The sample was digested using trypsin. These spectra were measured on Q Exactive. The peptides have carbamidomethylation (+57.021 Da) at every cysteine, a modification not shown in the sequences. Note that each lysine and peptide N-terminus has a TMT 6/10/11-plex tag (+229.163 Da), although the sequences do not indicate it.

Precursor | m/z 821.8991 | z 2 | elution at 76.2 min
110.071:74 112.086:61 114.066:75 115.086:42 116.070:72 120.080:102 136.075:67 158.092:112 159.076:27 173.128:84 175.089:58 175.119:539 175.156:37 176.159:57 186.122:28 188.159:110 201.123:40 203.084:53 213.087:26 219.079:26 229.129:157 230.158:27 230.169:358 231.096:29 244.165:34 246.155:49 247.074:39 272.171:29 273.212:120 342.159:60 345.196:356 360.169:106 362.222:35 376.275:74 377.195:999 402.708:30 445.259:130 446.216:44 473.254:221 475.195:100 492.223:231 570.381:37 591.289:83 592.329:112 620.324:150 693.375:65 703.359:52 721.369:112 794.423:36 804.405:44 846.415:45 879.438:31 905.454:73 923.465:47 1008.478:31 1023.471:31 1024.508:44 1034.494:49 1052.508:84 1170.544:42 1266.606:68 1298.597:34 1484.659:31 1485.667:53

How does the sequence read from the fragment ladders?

The precursor has m/z 821.8991 and charge 2+, which gives a neutral mass of 1641.784 Da.

y ions: C-terminus first, starting mass water plus a proton (19.018):
y1 175.119: +156.101 = R
y2 246.155: +71.036 = A
y3 377.195: +131.040 = M
y4 492.223: +115.028 = a mass that would fit D
y5 591.289: +99.066 = V
y? 1023.471: +432.182 = an unassigned stretch
y? 1170.544: +147.073 = F
y? 1298.597: +128.053 = Q
Intact peptide (MH+) less the final y ion: 344.19 = D with the terminal +229.16

Series: b; read from: N-terminus; start: a proton (1.007):
b1 345.196: +344.189 = D with the terminal +229.16
b2 473.254: +128.058 = Q
b3 620.324: +147.070 = F
b4 721.369: +101.045 = T
b6 923.465: +202.096 = a gap that fits A + M, or T + T (order open)
b7 1052.508: +129.043 = E
b9 1266.606: +214.098 = a gap that fits D + V (order open)
From the final b ion to the whole peptide (MH+ minus water): 358.17 = an unassigned stretch

So far the sequence reads DQFT<202.096>EV<115.028>MAR, with masses in place of the unread parts.

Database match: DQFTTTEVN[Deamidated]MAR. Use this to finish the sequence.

Gap 202.096 -> TT (202.095)
Gap 115.028 -> N[Deamidated] (115.027)
Total: 1641.787 Da calculated, 1641.784 Da from the precursor.

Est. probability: 99%
What each peak is:
175.119: y1
246.155: y2
377.195: y3
492.223: y4
591.289: y5
1023.471: y9
1170.544: y10
1298.597: y11
345.196: b1
473.254: b2
620.324: b3
721.369: b4
923.465: b6
1052.508: b7
1266.606: b9
158.092: y1-NH3
229.129: y2-NH3
360.169: y3-NH3
475.195: y4-NH3
703.359: b4-H2O
804.405: b5-H2O
905.454: b6-H2O
1034.494: b7-H2O
445.259: a2
592.329: a3
693.375: a4
1024.508: a7
175.089: internal MA-CO
203.084: internal MA
213.087: internal TE-H2O
219.079: internal N[Deamidated]M-CO
231.096: internal TE
247.074: internal N[Deamidated]M
112.086: immonium R-NH3
120.080: immonium F
230.169: cleaved tag